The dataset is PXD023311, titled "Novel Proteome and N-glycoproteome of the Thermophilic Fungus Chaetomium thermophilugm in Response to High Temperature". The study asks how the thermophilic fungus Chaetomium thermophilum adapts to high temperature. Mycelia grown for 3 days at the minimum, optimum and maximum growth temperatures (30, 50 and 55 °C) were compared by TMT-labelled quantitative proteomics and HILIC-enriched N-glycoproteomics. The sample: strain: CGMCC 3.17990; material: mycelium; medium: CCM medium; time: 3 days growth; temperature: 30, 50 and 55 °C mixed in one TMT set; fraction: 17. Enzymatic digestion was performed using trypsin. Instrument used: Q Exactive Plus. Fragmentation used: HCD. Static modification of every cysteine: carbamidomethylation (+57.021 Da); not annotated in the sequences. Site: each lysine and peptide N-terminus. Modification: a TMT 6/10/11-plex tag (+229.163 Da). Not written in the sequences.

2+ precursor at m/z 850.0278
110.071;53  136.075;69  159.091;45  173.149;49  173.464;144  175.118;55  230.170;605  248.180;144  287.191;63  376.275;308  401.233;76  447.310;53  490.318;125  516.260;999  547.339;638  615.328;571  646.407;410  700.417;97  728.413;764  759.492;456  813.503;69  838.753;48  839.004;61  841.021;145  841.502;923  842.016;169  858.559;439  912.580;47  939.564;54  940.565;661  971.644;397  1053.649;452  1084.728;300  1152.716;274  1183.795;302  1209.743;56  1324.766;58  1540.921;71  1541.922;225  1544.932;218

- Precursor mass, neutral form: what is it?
  Neutral mass: 1698.041 Da; formula: (m/z − 1.00728) × 2.

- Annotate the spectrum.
  * 376.275 = y1 +K
* 490.318 = y2 +N
* 547.339 = y3 +G
* 646.407 = y4 +V
* 759.492 = y5 +L
* 858.559 = y6 +V
* 971.644 = y7 +I
* 1084.728 = y8 +I
* 1183.795 = y9 +V
* 287.191 = b1 +G
* 401.233 = b2 +N
* 516.260 = b3 +D
* 615.328 = b4 +V
* 728.413 = b5 +I
* 841.502 = b6 +I
* 940.565 = b7 +V
* 1053.649 = b8 +L
* 1152.716 = b9 +V
* 1209.743 = b10 +G
* 700.417 = a5
* 813.503 = a6
* 841.021 = p-H2O^2+
* 230.170 = intact tag

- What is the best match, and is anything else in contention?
  GNDVIIVLVGNK - very strong, 99%

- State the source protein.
  Putative GTP-binding protein (CTHT_0039390, G0S496, Chaetomium thermophilum), residues 122 to 133.

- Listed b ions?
  b1, b2, b3, b4, b5, b6, b7, b8, b9 and b10.